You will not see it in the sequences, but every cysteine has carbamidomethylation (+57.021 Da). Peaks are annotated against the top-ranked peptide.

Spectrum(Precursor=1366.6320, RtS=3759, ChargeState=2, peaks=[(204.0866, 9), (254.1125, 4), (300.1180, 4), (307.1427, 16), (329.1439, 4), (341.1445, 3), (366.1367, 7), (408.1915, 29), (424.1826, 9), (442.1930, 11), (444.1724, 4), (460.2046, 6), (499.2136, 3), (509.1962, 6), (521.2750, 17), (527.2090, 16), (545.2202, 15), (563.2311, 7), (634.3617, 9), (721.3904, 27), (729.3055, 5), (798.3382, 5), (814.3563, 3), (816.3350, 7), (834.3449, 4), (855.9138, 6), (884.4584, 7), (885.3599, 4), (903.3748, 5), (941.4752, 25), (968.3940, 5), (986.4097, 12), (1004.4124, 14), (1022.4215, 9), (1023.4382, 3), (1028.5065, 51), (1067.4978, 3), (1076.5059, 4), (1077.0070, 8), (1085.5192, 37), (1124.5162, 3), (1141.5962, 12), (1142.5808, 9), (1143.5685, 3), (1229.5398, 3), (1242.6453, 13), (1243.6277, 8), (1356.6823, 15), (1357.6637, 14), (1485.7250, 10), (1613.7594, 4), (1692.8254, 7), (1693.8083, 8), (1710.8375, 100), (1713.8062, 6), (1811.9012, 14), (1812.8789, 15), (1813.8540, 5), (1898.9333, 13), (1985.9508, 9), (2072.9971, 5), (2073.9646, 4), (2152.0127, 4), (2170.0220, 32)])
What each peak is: 307.1427 (y2+ +CK), 408.1915 (y3+ +T), 521.2750 (y4+ +L), 634.3617 (y5+ +L), 721.3904 (y6+ +S), 884.4584 (y7+ +Y), 941.4752 (y8+ +G), 1028.5065 (y9+ +S), 1141.5962 (y10+ +I), 1242.6453 (y11+ +T), 1356.6823 (y12+ +N), 1485.7250 (y13+ +E), 1613.7594 (y14+ +Q), 1710.8375 (y15+ +P), 855.9138 (y15++), 1811.9012 (y16+ +T), 1898.9333 (y17+ +S), 1985.9508 (y18+ +S), 2072.9971 (y19+ +S), 2170.0220 (y20+ +P), 1085.5192 (y20++), 563.2311 (b6+), 834.3449 (b9+ +PSS), 1022.4215 (b11+ +ST), 1692.8254 (y15-H2O+), 1693.8083 (y15-NH3+), 2152.0127 (y20-H2O+), 1076.5059 (y20-H2O++), 1077.0070 (y20-NH3++), 300.1180 (b3-H2O+), 444.1724 (b5-H2O+), 545.2202 (b6-H2O+), 729.3055 (b8-H2O+), 816.3350 (b9-H2O+), 903.3748 (b10-H2O+), 1004.4124 (b11-H2O+), 1229.5398 (b13-H2O+), 460.2046 (PSSST internal)
Suggested sequence: TSESGTPSSSTPQENTISGYSLLTCK
Confidence: very high, 99%
Mods: only the fixed ones
Precursor error: +0.0 ppm
Explained intensity: 76%
Backbone bonds with an ion: 19 of 25
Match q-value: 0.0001
Protein: Plasma kallikrein (KLKB1, P03952)
Position in protein: 260-285
Taxon: Homo sapiens

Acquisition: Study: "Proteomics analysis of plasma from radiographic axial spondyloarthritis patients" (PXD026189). Sample origin: Homo sapiens. Sample conditions: material: depleted plasma; treatment: adalimumab; clinical group: axial spondyloarthritis, non-responder. The digesting enzyme was trypsin. Spectra from Q Exactive HF.